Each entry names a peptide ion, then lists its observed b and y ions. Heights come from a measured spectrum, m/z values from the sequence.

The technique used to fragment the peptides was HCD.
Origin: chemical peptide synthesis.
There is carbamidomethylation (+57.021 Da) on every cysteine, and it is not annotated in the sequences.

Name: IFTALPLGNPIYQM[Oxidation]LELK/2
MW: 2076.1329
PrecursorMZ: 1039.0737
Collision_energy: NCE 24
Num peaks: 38
147.113 2 y1
260.197 4 y2
261.160 5 b2
362.207 7 b3
389.239 2 y3
433.245 53 b4
546.329 38 b5
575.812 1 y9++
643.381 5 b6
649.359 3 y5
717.887 1 y12++
756.465 4 b7
766.413 54 y13++
777.417 4 y6
813.487 3 b8
822.955 11 y14++
858.474 2 y15++
908.997 3 y16++
927.530 7 b9
940.481 6 y7
982.532 1 y17++
1024.583 1 b10
1053.565 1 y8
1137.667 1 b11
1150.618 23 y9
1264.661 7 y10
1300.730 1 b12
1321.682 13 y11
1428.789 1 b13
1434.766 4 y12
1531.819 100 y13
1575.824 1 b14
1644.903 4 y14
1688.908 1 b15
1715.940 1 y15
1816.988 1 y16
1817.951 1 b16
1931.035 1 b17

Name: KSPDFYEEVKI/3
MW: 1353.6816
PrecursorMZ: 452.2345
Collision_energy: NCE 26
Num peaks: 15
132.102 38 y1
157.097 2 b3++
216.134 6 b2
260.197 49 y2
359.265 24 y3
390.711 13 y6++
428.214 43 b4
434.198 5 b7++
488.308 38 y4
575.282 100 b5
617.350 81 y5
738.346 25 b6
780.414 15 y6
867.388 6 b7
1095.499 5 b9

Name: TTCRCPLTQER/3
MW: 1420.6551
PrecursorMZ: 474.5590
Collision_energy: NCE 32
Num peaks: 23
175.119 10 y1
203.103 11 b2
260.121 1 b4++
267.138 2 y4++
304.162 4 y2
340.136 8 b5++
372.206 2 y6++
388.663 6 b6++
432.220 17 y3
445.205 2 b7++
452.221 1 y7++
495.728 1 b8++
519.234 4 b4
530.272 10 y8++
533.268 81 y4
610.287 100 y9++
624.279 1 b10++
646.352 11 y5
660.811 48 y10++
679.265 17 b5
743.405 15 y6
889.402 2 b7
903.435 4 y7

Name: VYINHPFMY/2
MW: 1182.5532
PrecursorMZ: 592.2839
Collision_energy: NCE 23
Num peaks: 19
182.081 47 y1
263.139 52 b2
313.122 19 y2
376.223 4 b3
436.227 12 b7++
460.190 1 y3
461.218 3 y7++
490.266 2 b4
501.747 12 b8++
542.750 9 y8++
557.243 15 y4
627.325 12 b5
694.302 5 y5
724.378 2 b6
808.345 26 y6
871.446 31 b7
921.429 100 y7
1002.487 48 b8
1084.492 27 y8

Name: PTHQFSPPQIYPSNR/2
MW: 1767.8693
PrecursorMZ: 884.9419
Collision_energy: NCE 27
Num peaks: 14
175.119 10 y1
336.167 6 b3
464.225 25 b4
473.247 41 y4
611.294 10 b5
636.310 18 y5
698.326 39 b6
785.892 46 y13++
974.505 10 y8
1071.558 100 y9
1158.590 53 y10
1296.637 22 b11
1305.659 47 y11
1433.717 35 y12

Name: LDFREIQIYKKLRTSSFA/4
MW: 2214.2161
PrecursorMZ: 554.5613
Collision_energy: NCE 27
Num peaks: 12
229.118 7 b2
237.123 10 y2
451.740 4 b7++
600.840 4 y10++
657.382 15 y11++
660.374 50 b16+++
663.042 36 y16+++
701.385 47 y17+++
709.397 100 b17+++
774.414 4 b6
902.473 4 b7
990.057 4 b16++

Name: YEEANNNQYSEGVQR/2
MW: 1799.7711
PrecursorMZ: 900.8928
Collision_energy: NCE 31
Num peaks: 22
175.119 25 y1
293.113 72 b2
303.178 39 y2
402.246 6 y3
422.156 36 b3
459.267 67 y4
493.193 12 b4
588.310 33 y5
607.236 6 b5
675.342 100 y6
721.279 5 b6
754.840 1 y13++
835.322 4 b7
838.405 95 y7
963.380 3 b8
966.464 46 y8
1080.507 53 y9
1126.444 2 b9
1194.550 45 y10
1308.593 55 y11
1379.630 30 y12
1508.672 16 y13

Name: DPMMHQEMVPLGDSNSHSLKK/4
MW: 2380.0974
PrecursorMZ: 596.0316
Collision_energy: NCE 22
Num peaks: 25
147.113 3 y1
213.087 2 b2
344.127 1 b3
428.230 52 y12+++
435.168 4 b7++
450.749 2 y8++
461.253 1 y13+++
500.688 17 b8++
508.262 1 y9++
536.773 5 y10++
550.222 19 b9++
593.315 5 y11++
598.748 1 b10++
636.320 3 y17+++
641.841 100 y12++
680.000 6 y18+++
691.375 5 y13++
723.680 9 y19+++
756.031 1 y20+++
756.896 2 y14++
821.417 3 y15++
869.328 3 b7
900.490 1 y8
1000.369 14 b8
1099.437 14 b9

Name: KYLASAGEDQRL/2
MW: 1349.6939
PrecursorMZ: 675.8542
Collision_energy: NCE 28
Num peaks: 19
292.166 24 b2
405.250 24 b3
416.262 100 y3
476.287 27 b4
531.289 9 y4
563.319 11 b5
610.307 15 b11++
611.807 4 y11++
634.356 13 b6
660.331 6 y5
691.377 2 b7
717.353 39 y6
788.390 29 y7
820.420 4 b8
875.422 72 y8
935.447 45 b9
946.459 88 y9
1059.543 85 y10
1222.606 43 y11